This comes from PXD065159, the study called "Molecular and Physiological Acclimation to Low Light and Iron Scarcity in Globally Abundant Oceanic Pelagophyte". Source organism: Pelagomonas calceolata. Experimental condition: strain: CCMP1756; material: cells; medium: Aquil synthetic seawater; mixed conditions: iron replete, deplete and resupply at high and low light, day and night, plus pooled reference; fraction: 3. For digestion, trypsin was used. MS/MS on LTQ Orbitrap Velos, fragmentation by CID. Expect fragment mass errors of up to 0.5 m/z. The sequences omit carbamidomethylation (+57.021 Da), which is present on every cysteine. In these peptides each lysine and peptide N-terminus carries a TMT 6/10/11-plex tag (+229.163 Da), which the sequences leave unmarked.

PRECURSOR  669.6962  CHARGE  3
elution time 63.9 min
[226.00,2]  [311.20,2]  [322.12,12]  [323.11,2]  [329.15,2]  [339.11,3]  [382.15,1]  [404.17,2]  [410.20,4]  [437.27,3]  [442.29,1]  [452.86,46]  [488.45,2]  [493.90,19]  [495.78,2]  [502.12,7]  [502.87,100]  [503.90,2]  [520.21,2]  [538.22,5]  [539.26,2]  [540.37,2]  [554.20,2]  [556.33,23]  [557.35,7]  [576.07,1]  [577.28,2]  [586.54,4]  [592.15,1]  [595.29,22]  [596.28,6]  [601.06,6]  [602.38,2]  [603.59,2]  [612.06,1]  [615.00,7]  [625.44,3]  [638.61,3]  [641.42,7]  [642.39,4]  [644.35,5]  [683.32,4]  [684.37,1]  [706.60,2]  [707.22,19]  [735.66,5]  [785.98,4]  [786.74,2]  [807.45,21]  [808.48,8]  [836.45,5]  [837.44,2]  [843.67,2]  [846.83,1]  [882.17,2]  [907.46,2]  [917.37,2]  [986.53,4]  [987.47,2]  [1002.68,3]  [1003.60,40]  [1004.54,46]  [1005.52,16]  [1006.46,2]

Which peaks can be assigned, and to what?
322.12 [y(2) +FR] | 437.27 [y(3) +D] | 538.22 [y(4) +T] | 595.29 [y(5) +G] | 836.45 [y(8) +GLA] | 907.46 [y(9) +A] | 1004.54 [y(10) +P] | 502.87 [y(10)++] | 601.06 [y(12)++ +PV] | 644.35 [b(4)] | 807.45 [b(5) +Y] | 452.86 [b(6)++ +P] | 1003.60 [b(7) +V] | 615.00 [b(10)++ +PAG] | 707.22 [b(12)++ +LA] | 785.98 [b(14)++ +GT] | 493.90 [y(10)-H2O++] | 539.26 [y(4) isotope] | 596.28 [y(5) isotope] | 808.48 [b(5) isotope] | 837.44 [y(8) isotope] | 1005.52 [y(10) isotope]

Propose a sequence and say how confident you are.
LSVDYPVPAGLAGTDFR (confidence 99%)

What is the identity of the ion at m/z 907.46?
Ion y(9) is the peak at m/z 907.46: the last 9 residues (AGLAGTDFR), charge 1+.

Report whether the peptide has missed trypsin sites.
Missed sites: 0.

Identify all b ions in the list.
b4, b5, b6, b7, b10, b12 and b14.

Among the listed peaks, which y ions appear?
y2, y3, y4, y5, y8, y9, y10 and y12.